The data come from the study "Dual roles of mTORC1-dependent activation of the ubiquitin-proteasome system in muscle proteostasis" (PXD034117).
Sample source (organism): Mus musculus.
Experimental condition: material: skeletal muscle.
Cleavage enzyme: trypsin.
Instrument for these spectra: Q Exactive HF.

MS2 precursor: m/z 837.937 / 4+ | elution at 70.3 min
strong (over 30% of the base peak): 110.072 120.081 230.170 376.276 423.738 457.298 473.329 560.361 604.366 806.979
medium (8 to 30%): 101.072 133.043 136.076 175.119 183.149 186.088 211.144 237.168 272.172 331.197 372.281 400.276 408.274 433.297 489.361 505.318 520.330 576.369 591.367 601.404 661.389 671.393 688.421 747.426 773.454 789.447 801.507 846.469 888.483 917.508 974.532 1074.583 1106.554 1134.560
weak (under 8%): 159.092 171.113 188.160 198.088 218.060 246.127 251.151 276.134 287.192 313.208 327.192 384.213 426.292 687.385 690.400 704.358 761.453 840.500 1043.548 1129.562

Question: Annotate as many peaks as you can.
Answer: {"y1 +K[TMT6plex]": 376.276, "y2 +P": 473.329, "y2^2+": 237.168, "y3 +S": 560.361, "y4 +Q": 688.421, "b1 +[TMT6plex]-G": 287.192, "b2 +I": 400.276, "b3 +G": 457.298, "b4 +F": 604.366, "b5 +G": 661.389, "b6 +Q": 789.447, "b7 +G": 846.469, "b8 +A": 917.508, "b9 +G": 974.532, "b10 +C[Carbamidomethyl]": 1134.560, "b21^2+": 1129.562, "y3-17^2+": 272.172, "y4-17": 671.393, "y7-17": 1074.583, "y11-18^2+": 747.426, "a2": 372.281, "a4": 576.369, "a6": 761.453, "int. IG": 171.113, "int. GQ": 186.088, "int. GC[Carbamidomethyl]": 218.060, "int. HL": 251.151, "int. QF": 276.134, "Q immonium": 101.072, "H immonium": 110.072, "F immonium": 120.081, "C(cam) immonium": 133.043, "whole tag": 230.170}

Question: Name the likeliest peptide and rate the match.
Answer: [TMT6plex]-GIGFGQGAGC[Carbamidomethyl]LSTDTGEHLGLQFQQSPK[TMT6plex] (prob. 99%)

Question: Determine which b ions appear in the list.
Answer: b1, b2, b3, b4, b5, b6, b7, b8, b9, b10 and b21.